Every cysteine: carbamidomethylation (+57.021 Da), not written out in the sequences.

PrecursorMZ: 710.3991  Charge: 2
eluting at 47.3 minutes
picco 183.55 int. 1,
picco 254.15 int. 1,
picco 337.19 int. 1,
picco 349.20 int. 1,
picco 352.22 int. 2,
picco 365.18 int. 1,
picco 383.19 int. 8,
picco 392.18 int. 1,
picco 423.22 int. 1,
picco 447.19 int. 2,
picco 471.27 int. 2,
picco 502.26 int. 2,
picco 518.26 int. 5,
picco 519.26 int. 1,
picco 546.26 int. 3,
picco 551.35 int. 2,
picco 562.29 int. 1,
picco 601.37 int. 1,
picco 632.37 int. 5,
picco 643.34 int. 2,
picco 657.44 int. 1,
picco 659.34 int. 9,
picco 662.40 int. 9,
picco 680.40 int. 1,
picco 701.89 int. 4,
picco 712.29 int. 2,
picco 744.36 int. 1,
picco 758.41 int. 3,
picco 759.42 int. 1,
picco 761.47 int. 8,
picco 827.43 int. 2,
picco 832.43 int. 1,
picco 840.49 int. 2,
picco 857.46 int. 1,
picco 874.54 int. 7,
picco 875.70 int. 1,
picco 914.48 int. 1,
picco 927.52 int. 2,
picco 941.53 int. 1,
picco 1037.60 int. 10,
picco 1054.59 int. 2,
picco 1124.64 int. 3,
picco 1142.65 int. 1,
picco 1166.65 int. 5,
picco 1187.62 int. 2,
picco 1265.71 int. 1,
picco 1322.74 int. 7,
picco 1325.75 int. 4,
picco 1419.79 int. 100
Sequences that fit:
1. PGVEYLVSIIAMK: very strong, 99%
Modified residues: none
Monoisotopic mass: 1418.7843 Da
Precursor error: -0.5 ppm
Bonds covered: 9 of 12
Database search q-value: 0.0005
Protein: Tenascin (TNC, P24821)
Residues: 1771-1783
Residues the ladder does not order: S8-I10, M12-K13
What each peak is:
- 254.15: b3
- 349.20: y3
- 365.18: b4-H2O
- 383.19: b4
- 518.26: a5
- 546.26: b5
- 659.34: b6
- 662.40: y6
- 701.89: precursor-NH3^2
- 758.41: b7
- 761.47: y7
- 827.43: b8-H2O
- 874.54: y8
- 1037.60: y9
- 1124.64: b11-H2O
- 1142.65: b11
- 1166.65: y10
- 1265.71: y11
- 1322.74: y12
- 1419.79: precursor

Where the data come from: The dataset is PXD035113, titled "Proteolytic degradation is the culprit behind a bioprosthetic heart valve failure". The sample was obtained from Homo sapiens. Leaflet tissue homogenised in T-PER with protease inhibitors, acetone precipitation, urea, DTT/iodoacetamide, trypsin digestion, C18 ZipTip desalting; nanoUHPLC C18 (Bruker Fifteen column), timsTOF Pro DDA-PASEF, positive mode. The protein sample was treated with trypsin for digestion.